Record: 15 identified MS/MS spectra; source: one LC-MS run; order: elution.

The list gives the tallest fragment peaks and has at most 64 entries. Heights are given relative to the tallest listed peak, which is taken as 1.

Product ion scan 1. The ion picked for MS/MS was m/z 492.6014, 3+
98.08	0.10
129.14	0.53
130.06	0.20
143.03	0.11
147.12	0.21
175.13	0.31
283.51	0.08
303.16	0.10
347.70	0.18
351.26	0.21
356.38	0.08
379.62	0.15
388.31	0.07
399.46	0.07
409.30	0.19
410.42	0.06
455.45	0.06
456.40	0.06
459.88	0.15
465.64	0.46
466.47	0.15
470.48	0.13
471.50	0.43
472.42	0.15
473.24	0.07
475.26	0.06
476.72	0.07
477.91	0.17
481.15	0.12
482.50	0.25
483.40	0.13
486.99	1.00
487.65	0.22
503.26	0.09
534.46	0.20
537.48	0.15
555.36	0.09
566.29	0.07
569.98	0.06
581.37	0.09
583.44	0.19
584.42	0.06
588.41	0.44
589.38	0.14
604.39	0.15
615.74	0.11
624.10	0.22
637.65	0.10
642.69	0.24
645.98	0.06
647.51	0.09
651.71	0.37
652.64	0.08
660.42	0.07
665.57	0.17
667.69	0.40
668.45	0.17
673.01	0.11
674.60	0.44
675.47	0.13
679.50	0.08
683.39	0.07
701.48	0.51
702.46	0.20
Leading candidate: KGDKAM(ox)KPTAEGVK
Match probability: 0.99
Precursor error: +0.7 ppm
Fragment matches:
mz,ion
129.14,y1-H2O
147.12,y1
303.16,y3
351.26,y7++
388.31,b7++
487.65,b9++
503.26,y5
588.41,y11++
604.39,y6
615.74,b12++
645.98,y12++
647.51,b6
665.57,b13++ or y13-H2O++
674.60,y13++
683.39,y7-H2O
701.48,y7
702.46,y7 iso1

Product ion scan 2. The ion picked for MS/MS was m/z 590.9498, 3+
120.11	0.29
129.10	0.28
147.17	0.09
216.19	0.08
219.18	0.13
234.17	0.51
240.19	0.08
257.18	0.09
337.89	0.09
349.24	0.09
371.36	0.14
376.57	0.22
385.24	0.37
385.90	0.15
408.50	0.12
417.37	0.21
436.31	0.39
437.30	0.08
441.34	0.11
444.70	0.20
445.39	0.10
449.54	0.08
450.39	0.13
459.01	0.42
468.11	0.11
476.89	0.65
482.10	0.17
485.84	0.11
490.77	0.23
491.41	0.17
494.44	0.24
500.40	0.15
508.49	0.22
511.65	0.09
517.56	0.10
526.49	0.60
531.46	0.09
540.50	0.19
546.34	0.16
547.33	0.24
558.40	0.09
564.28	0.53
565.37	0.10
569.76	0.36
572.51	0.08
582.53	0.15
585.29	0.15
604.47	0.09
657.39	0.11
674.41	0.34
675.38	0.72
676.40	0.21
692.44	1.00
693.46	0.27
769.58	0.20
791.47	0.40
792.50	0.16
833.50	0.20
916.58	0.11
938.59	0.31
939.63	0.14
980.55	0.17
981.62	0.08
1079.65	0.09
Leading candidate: KKQDEGM(ox)FVQQSDSK
Match probability: 0.99
Precursor error: +1.2 ppm
Fragment matches:
mz,ion
120.11,immonium F
129.10,b2++ or y1-H2O
147.17,y1
216.19,y2-H2O
234.17,y2
257.18,b2
349.24,y3
385.24,b3
408.50,b7-H2O++
417.37,b7++
436.31,y4
437.30,y4 iso1
490.77,b8++
500.40,b4
531.46,b9-H2O++
540.50,b9++
546.34,y5-H2O
547.33,y5-NH3
564.28,y5
565.37,y5 iso1
585.29,prec-H2O+++
604.47,b10++
674.41,y6-H2O
675.38,y6-NH3
676.40,y6-NH3 iso1
692.44,y6
693.46,y6 iso1
769.58,b13++
791.47,y7
792.50,y7 iso1
833.50,b7
938.59,y8
939.63,y8 iso1
980.55,b8
981.62,b8 iso1
1079.65,b9

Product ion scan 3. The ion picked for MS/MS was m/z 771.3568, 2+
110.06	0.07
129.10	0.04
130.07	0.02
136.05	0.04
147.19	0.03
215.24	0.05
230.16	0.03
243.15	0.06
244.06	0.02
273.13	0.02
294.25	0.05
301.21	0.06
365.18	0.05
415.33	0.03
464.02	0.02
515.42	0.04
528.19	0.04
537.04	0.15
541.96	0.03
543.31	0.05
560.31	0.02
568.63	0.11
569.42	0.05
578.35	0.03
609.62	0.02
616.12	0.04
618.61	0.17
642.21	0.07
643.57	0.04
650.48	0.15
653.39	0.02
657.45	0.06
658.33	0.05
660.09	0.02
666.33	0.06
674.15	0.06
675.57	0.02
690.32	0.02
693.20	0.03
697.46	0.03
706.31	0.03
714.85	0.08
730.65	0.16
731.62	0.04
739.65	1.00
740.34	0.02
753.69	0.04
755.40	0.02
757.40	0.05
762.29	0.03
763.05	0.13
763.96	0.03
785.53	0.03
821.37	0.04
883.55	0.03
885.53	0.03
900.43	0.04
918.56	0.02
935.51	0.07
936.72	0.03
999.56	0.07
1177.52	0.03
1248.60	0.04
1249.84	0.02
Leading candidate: LEYHNKDYNAM(ox)K
Match probability: 0.99
Precursor error: +0.7 ppm
Fragment matches:
mz,ion
110.06,immonium H
129.10,y1-H2O
136.05,immonium Y
147.19,y1
215.24,a2
243.15,b2
294.25,y2
365.18,y3
543.31,b4
568.63,y9++
650.48,y10++
657.45,b5
714.85,y11++
740.34,y6-NH3
757.40,y6
785.53,b6
883.55,b7-NH3
885.53,y7
900.43,b7
999.56,y8
1177.52,b9
1248.60,b10

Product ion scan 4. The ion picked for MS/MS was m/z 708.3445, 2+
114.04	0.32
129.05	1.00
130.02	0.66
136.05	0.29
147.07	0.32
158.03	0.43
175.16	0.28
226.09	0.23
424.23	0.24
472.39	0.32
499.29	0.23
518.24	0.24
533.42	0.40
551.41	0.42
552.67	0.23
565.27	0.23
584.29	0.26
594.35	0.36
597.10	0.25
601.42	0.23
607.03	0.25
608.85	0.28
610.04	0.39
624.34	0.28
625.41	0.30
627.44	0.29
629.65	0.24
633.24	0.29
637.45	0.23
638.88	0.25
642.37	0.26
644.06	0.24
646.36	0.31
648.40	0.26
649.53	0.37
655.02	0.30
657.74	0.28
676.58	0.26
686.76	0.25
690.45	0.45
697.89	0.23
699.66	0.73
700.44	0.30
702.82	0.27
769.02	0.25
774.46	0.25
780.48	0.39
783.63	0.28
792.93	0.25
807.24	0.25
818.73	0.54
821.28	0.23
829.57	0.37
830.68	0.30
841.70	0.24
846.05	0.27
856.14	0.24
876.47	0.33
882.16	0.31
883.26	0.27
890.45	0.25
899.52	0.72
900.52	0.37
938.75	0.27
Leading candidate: KGTETPGTGYYNK
Match probability: 0.99
Precursor error: +1.1 ppm
Fragment matches:
mz,ion
136.05,immonium Y
147.07,y1
158.03,a2
424.23,y3
499.29,b5-H2O
627.44,y5-NH3
699.66,prec-H2O++
829.57,b9
899.52,y8
900.52,y8 iso1

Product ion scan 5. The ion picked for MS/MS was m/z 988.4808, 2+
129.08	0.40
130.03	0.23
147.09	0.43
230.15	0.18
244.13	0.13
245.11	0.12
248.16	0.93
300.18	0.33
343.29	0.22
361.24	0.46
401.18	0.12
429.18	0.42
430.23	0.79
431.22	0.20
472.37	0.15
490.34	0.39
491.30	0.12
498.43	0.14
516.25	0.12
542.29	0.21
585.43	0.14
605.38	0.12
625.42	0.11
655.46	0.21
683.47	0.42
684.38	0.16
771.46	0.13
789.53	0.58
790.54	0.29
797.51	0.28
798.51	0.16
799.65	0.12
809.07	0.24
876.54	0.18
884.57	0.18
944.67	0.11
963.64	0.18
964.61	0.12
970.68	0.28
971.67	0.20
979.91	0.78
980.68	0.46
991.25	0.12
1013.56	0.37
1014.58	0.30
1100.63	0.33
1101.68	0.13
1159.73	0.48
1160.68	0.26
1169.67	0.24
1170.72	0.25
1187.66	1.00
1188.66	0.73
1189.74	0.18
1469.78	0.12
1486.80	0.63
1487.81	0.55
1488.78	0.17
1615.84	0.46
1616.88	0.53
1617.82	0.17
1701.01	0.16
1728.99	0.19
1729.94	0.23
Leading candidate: RSVSPGVNSESSPSDELTK
Match probability: 0.99
Precursor error: -1.2 ppm
Fragment matches:
mz,ion
129.08,a1 or y1-H2O
147.09,y1
230.15,y2-H2O
244.13,b2
248.16,y2
343.29,b3
361.24,y3
430.23,b4
431.22,b4 iso1
472.37,y4-H2O
490.34,y4
491.30,y4 iso1
605.38,y5
655.46,a7
683.47,b7
684.38,b7 iso1
771.46,y7-H2O
789.53,y7
790.54,y7 iso1
797.51,b8
798.51,b8 iso1
876.54,y8
884.57,b9
963.64,y9
964.61,y9 iso1
979.91,prec-H2O++
1013.56,b10
1014.58,b10 iso1
1100.63,b11
1101.68,b11 iso1
1169.67,b12-H2O
1187.66,b12
1188.66,b12 iso1
1469.78,b15-NH3
1486.80,b15
1487.81,b15 iso1
1615.84,b16
1728.99,b17
1729.94,b17 iso1

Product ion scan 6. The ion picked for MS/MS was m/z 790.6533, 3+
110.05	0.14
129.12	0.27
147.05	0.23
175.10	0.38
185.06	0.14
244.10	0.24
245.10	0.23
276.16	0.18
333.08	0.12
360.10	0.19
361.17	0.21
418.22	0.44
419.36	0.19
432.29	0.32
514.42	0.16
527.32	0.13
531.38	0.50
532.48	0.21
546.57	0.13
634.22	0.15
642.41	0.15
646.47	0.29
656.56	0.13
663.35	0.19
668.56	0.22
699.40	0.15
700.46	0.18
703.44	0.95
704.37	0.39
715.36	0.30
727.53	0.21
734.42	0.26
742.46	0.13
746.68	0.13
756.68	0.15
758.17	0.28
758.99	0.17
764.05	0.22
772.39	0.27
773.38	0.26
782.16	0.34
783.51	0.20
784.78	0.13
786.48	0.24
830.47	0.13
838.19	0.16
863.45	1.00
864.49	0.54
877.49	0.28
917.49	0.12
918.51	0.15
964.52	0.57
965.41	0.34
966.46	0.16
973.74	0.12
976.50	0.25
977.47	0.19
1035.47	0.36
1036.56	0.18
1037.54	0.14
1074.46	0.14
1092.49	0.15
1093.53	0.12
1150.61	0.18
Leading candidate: SSSPKDDC(cam)VDEDATC(cam)GDIGGER
Match probability: 0.99
Precursor error: -0.1 ppm
Fragment matches:
mz,ion
175.10,y1 or b2
244.10,b3-H2O or b5++
361.17,y3
418.22,y4
432.29,y8++
514.42,y5-NH3
531.38,y5
532.48,y5 iso1
546.57,b10++
646.47,y6
668.56,b12++
699.40,b7-H2O
703.44,y7
704.37,y7 iso1
784.78,prec-H2O+++
863.45,y8
864.49,y8 iso1
877.49,b8
964.52,y9
965.41,y9 iso1
976.50,b9
977.47,b9 iso1
1035.47,y10
1036.56,y10 iso1
1074.46,b10-NH3
1150.61,y11

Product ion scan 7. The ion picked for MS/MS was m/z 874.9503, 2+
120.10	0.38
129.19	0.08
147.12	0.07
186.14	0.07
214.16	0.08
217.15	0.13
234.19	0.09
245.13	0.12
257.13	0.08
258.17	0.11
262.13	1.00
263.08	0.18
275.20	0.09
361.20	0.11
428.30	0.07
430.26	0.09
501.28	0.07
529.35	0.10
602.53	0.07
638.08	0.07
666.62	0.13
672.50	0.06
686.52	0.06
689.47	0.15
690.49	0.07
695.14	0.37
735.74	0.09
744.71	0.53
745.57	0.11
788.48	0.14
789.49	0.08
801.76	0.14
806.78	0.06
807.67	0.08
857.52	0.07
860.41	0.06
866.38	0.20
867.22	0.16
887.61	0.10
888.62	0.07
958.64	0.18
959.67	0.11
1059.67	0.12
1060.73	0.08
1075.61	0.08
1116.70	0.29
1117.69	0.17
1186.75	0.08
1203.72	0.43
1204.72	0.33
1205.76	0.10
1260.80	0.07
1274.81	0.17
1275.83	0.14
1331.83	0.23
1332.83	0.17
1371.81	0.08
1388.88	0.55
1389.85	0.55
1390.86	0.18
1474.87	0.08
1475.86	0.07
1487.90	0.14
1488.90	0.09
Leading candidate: FNVGGASGTAVVREEQK
Match probability: 0.99
Precursor error: +0.4 ppm
Fragment matches:
mz,ion
129.19,y1-H2O
147.12,y1
234.19,a2
245.13,b2-NH3
258.17,y2-NH3
262.13,b2
275.20,y2
361.20,b3
529.35,b6-NH3
602.53,y11++
638.08,y12++
666.62,y13++
689.47,y5
695.14,y14++
744.71,y15++
788.48,y6
789.49,y6 iso1
801.76,y16++
866.38,prec-H2O++
887.61,y7
888.62,y7 iso1
958.64,y8
959.67,y8 iso1
1059.67,y9
1116.70,y10
1117.69,y10 iso1
1186.75,y11-NH3
1203.72,y11
1204.72,y11 iso1
1274.81,y12
1275.83,y12 iso1
1331.83,y13
1332.83,y13 iso1
1371.81,y14-NH3
1388.88,y14
1389.85,y14 iso1
1474.87,b15
1475.86,b15 iso1
1487.90,y15
1488.90,y15 iso1

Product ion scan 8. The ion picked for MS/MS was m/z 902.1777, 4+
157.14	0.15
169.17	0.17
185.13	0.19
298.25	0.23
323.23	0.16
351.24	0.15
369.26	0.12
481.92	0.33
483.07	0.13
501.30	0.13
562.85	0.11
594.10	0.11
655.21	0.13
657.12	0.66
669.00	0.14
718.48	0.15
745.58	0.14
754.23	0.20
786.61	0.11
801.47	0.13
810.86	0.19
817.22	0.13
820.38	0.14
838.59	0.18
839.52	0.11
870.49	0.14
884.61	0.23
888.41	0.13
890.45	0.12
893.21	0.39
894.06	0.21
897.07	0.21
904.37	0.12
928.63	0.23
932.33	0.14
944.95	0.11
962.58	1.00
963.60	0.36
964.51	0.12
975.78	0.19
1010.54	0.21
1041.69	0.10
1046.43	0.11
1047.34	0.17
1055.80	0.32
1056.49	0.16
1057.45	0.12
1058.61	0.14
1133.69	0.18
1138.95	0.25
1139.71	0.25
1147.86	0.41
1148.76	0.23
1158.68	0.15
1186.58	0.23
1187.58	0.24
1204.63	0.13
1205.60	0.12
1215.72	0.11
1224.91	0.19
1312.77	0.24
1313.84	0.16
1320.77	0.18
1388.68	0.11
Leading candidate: SPQAVSSRPLC(cam)HPATSWSC(cam)PSPGPVPSSAEQTSR
Match probability: 0.90
Precursor error: +0.8 ppm
Fragment matches:
mz,ion
185.13,b2
481.92,y9++
657.12,y13++ or b7
932.33,b17++
962.58,y9
963.60,y9 iso1
975.78,b18++
1055.80,b19++
1147.86,b21++
1158.68,y11
1215.72,y12
1224.91,b23++
1312.77,y13
1313.84,y13 iso1
1320.77,b12

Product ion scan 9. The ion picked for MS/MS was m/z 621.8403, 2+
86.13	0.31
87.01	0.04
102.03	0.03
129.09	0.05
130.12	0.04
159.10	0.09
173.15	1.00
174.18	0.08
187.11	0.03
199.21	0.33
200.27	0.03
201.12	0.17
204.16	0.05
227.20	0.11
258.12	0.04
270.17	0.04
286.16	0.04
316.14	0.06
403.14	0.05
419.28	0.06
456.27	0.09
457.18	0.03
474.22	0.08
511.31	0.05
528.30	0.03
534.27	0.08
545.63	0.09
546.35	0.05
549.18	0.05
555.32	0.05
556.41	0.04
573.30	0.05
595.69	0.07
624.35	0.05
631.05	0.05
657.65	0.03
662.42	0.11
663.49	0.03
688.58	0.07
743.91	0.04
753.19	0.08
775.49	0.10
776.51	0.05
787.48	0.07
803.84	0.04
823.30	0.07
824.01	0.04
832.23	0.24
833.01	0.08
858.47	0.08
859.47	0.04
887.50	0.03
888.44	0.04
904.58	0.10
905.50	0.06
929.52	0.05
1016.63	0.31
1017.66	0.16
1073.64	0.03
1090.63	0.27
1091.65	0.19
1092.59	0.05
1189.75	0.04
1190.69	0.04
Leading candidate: LISAAYLNSYK
Match probability: 0.99
Precursor error: +0.4 ppm
Fragment matches:
mz,ion
129.09,y1-H2O
199.21,a2
227.20,b2
286.16,a3
456.27,b5
457.18,b5 iso1
511.31,y4
624.35,y5
787.48,y6
858.47,y7
859.47,y7 iso1
929.52,y8
1016.63,y9
1017.66,y9 iso1

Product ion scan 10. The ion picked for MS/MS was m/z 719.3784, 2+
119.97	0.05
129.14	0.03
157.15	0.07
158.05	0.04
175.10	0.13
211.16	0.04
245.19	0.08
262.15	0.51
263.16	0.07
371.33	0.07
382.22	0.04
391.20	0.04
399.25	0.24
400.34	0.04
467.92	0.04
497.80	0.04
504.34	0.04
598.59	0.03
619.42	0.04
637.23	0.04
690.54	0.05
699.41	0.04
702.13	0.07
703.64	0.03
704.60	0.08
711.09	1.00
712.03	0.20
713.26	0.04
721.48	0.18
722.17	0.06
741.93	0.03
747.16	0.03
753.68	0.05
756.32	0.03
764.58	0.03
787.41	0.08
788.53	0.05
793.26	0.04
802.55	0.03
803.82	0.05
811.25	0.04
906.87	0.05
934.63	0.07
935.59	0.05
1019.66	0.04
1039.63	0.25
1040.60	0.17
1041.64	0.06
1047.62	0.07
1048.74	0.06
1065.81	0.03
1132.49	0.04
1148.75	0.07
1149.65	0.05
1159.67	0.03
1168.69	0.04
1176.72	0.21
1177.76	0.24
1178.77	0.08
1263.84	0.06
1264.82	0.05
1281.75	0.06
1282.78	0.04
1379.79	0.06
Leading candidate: RLEPSGFFLESR
Match probability: 0.99
Precursor error: +0.7 ppm
Fragment matches:
mz,ion
129.14,a1
157.15,y1-H2O
175.10,y1
245.19,y2-NH3
262.15,y2
371.33,a3
382.22,b3-NH3
391.20,y3
399.25,b3
400.34,b3 iso1
504.34,y4
787.41,b7
788.53,b7 iso1
934.63,b8
935.59,b8 iso1
1019.66,a9
1039.63,y9
1040.60,y9 iso1
1047.62,b9
1148.75,a10
1159.67,b10-NH3
1168.69,y10
1176.72,b10
1281.75,y11
1282.78,y11 iso1

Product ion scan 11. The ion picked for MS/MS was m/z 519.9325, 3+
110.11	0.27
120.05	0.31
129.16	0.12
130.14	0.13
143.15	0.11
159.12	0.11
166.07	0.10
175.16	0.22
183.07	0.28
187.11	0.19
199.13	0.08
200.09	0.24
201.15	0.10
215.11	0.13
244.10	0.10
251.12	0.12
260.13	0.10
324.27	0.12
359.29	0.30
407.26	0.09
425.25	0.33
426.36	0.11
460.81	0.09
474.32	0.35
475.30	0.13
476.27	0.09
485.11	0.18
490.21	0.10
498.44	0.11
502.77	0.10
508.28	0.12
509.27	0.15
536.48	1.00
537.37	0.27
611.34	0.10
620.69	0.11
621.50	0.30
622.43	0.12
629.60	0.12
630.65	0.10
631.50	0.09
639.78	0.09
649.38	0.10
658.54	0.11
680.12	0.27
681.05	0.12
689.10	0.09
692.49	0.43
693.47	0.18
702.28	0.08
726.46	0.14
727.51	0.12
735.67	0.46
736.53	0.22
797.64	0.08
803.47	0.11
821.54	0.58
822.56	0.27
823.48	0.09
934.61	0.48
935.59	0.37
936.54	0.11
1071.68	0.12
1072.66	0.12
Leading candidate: AQTWHLEAFDLAR
Match probability: 0.99
Precursor error: +1.3 ppm
Fragment matches:
mz,ion
110.11,immonium H
120.05,immonium F
159.12,immonium W
175.16,y1
200.09,b2
359.29,y3
474.32,y4
475.30,y4 iso1
536.48,y9++
621.50,y5
622.43,y5 iso1
629.60,y10++
680.12,y11++
692.49,y6 or b12++
821.54,y7
822.56,y7 iso1
934.61,y8
935.59,y8 iso1
1071.68,y9

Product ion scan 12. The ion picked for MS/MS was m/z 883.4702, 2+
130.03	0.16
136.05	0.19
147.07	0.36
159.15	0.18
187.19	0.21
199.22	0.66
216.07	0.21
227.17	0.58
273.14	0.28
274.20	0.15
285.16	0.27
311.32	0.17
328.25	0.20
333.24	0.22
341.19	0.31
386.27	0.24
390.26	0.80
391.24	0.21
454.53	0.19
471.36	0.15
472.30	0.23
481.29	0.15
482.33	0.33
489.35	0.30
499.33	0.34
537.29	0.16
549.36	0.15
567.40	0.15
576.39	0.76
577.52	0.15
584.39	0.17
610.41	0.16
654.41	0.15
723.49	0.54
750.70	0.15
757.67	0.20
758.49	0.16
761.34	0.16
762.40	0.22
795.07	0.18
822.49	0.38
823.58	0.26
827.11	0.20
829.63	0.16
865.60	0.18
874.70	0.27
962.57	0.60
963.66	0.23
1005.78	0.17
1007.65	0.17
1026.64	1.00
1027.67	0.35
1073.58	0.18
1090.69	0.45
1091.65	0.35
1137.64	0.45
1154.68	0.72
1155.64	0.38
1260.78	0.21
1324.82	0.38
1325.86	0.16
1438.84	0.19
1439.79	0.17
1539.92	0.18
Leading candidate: ILTNGLQGM(ox)VFSVGWK
Match probability: 0.99
Precursor error: +1.5 ppm
Fragment matches:
mz,ion
147.07,y1
159.15,immonium W
199.22,a2
227.17,b2
328.25,b3
333.24,y2
390.26,y3
391.24,y3 iso1
471.36,a5 or y4-H2O
472.30,y4-NH3
481.29,b5-H2O
482.33,b5-NH3
489.35,y4
499.33,b5
576.39,y5
577.52,y5 iso1
584.39,a6
723.49,y6
822.49,y7
827.11,y15++
874.70,prec-H2O++
1026.64,y9
1027.67,y9 iso1
1137.64,y10-NH3
1154.68,y10
1155.64,y10 iso1
1260.78,b12-NH3
1324.82,y12
1325.86,y12 iso1
1438.84,y13
1439.79,y13 iso1
1539.92,y14

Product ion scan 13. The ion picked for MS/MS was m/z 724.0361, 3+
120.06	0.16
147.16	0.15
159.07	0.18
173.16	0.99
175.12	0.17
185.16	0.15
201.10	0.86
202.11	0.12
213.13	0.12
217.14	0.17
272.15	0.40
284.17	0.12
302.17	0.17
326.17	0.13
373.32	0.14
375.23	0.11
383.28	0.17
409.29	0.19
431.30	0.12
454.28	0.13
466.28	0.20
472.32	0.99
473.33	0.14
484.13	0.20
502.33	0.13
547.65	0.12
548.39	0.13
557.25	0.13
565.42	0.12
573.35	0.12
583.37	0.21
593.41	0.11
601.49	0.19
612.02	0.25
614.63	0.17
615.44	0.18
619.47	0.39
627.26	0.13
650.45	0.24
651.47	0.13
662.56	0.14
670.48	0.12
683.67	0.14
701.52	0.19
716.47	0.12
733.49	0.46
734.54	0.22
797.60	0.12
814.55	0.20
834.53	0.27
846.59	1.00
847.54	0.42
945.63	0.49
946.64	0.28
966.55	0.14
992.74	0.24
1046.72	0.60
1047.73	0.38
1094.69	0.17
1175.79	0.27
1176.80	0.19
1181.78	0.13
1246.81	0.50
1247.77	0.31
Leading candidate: SETGPFSVLASPEAFGALPHR
Match probability: 0.99
Precursor error: +0.5 ppm
Fragment matches:
mz,ion
120.06,immonium F
175.12,y1
217.14,b2
375.23,b4
409.29,y3
454.28,b5-H2O
472.32,b5
473.33,b5 iso1
593.41,y5
619.47,b6
627.26,y12++
650.45,y6
651.47,y6 iso1
683.67,y13++
797.60,y7
1094.69,y10
1181.78,y11

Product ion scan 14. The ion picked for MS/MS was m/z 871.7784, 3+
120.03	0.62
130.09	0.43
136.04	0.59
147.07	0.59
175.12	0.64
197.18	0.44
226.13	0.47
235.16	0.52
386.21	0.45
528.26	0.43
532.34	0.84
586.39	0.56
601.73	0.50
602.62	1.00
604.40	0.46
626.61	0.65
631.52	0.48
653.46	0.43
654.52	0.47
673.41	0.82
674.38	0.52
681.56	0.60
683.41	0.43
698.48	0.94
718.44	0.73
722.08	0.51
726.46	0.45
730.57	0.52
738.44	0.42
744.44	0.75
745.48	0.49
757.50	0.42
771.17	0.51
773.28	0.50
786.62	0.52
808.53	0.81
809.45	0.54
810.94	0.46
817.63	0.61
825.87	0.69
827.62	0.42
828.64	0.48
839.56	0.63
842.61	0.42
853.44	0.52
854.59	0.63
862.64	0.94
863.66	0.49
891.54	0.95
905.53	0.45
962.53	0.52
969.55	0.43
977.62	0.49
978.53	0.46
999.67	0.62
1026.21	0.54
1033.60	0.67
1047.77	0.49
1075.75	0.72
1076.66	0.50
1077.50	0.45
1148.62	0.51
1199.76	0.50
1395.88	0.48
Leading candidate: GDGLLVADPLSVGGTLDAAM(ox)ASGGPTVR
Match probability: 0.90
Precursor error: +0.7 ppm
Fragment matches:
mz,ion
175.12,y1
586.39,y6
626.61,b14++
673.41,y7
744.44,y8
891.54,y9
962.53,y10
1033.60,y11
1148.62,y12

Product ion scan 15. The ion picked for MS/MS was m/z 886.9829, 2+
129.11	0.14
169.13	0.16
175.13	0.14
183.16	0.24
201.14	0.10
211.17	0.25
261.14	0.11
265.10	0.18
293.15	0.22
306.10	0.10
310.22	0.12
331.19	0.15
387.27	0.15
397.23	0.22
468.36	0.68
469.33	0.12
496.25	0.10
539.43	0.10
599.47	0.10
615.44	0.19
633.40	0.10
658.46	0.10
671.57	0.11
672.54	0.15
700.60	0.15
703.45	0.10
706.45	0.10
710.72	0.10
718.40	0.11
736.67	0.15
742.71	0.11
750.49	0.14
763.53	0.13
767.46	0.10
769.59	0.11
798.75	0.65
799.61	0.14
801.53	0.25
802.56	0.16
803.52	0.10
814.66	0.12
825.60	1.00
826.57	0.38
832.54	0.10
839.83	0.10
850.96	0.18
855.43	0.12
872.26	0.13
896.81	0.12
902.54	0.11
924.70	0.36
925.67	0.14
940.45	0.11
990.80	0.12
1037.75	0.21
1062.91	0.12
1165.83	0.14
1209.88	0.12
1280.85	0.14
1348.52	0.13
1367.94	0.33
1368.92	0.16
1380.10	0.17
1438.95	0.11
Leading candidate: EYISDQIVPLFPPRV
Match probability: 0.99
Precursor error: +0.2 ppm
Fragment matches:
mz,ion
293.15,b2
468.36,y4
469.33,y4 iso1
615.44,y5
718.40,b6-H2O
825.60,y7
826.57,y7 iso1
832.54,b7-NH3
924.70,y8
925.67,y8 iso1
1037.75,y9
1165.83,y10
1280.85,y11
1367.94,y12
1368.92,y12 iso1

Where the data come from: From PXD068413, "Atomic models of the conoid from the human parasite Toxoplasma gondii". The analysed material came from Toxoplasma gondii. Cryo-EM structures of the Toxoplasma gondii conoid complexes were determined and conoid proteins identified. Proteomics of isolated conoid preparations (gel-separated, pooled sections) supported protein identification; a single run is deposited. The peptides result from digestion with trypsin. Recorded on Orbitrap Eclipse. Expect fragment mass errors of up to 0.5 m/z.